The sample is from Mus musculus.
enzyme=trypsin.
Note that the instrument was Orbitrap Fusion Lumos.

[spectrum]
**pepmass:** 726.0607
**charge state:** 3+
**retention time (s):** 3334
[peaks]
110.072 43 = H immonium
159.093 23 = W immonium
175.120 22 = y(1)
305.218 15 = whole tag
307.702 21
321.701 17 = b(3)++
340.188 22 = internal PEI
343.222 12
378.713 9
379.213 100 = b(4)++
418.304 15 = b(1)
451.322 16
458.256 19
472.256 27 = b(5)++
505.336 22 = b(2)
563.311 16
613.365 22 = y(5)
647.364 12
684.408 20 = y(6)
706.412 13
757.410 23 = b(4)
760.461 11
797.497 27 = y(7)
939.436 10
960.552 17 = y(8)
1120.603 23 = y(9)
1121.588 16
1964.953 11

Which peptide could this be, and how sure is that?
[+304.2071]-LSHDWLC[+57.0215]YLAPEIVR [secure]

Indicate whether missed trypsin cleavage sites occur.
No.

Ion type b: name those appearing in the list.
b1, b2, b3, b4 and b5.